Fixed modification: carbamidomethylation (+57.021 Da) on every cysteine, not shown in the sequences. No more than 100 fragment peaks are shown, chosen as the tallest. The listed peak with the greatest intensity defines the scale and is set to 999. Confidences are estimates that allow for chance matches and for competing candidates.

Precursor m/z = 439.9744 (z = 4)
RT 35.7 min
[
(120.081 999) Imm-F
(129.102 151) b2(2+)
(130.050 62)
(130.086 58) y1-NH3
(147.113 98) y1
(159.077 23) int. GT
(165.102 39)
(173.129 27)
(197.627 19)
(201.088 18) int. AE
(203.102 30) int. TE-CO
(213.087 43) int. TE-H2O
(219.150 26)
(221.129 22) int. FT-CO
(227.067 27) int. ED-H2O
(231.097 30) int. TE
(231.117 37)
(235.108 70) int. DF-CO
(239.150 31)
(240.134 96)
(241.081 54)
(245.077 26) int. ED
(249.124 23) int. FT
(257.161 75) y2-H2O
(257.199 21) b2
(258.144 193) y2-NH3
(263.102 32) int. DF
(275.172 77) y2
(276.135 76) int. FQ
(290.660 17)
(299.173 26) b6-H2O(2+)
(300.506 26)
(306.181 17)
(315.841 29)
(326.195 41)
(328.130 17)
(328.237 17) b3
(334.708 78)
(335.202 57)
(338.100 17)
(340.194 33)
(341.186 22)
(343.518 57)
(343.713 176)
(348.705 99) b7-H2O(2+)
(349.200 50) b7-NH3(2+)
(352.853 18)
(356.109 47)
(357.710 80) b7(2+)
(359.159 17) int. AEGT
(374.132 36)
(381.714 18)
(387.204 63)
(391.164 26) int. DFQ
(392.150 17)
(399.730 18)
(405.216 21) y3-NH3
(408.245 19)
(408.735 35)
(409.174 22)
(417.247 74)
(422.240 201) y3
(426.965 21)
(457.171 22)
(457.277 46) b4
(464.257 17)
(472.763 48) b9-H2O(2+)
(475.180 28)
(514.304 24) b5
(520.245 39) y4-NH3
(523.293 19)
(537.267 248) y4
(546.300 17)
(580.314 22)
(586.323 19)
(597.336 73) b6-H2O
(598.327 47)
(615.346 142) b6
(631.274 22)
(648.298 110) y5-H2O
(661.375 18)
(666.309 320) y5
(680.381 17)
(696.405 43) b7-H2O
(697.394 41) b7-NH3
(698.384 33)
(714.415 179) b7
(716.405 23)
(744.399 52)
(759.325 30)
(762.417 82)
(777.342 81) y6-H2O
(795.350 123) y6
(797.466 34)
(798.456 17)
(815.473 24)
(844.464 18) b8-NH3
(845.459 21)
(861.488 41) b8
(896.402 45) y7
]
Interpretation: KKAEGTVFTEEDFQK
Probability correct: 99%
Alternatives: none close
Modifications: none; Intensity explained: 69%; Backbone bonds with an ion: 13 of 14; From protein: Active regulator of SIRT1 (RPS19BP1, Q86WX3); Precursor neutral mass: 1755.868 Da; Order not fixed by the main ion series: none

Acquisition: Sample from Homo sapiens. Cleaved with trypsin. Frag. method: HCD.